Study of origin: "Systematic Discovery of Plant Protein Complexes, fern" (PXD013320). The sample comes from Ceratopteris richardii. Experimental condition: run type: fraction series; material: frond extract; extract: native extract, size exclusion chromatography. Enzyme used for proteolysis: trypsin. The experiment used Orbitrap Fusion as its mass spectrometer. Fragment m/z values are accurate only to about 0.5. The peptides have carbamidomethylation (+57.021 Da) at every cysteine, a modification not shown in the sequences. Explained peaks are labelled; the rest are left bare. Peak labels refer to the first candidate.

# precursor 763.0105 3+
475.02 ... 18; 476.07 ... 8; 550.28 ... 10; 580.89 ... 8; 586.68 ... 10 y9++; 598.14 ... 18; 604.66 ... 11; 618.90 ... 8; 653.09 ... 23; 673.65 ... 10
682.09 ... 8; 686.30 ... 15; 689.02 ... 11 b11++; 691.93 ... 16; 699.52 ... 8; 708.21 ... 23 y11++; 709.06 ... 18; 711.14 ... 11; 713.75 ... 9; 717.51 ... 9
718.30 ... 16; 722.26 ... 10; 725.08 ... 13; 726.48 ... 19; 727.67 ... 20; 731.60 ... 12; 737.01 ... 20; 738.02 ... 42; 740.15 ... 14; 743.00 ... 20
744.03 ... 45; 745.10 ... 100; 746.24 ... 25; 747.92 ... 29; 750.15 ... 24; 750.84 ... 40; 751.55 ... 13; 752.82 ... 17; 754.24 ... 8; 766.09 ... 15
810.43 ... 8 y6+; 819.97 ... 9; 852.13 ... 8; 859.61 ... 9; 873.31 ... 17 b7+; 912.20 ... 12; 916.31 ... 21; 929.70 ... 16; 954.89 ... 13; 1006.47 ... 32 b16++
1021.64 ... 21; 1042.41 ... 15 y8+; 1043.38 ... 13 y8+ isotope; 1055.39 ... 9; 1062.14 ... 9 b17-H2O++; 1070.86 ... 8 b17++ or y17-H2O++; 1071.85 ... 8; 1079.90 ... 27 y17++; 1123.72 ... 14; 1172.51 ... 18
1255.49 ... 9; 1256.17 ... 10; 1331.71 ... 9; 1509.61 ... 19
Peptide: KVEEEEEDKEMTLEEYEK
Chance of being right: 0.99
Alternatives: nothing close
Modified residues: none
Elemental formula: C96H151N21O41S
Explained intensity: 16%
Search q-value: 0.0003
Protein match: Hyaluronan/mRNA-binding protein domain-containing protein (KP509_30G035000, A0A8T2R304)
Protein positions: 236-253
Measured neutral mass: 2286.010 Da
Residues whose order the peaks leave open: V2-E7, D8-K9, L13-Y16, E17-K18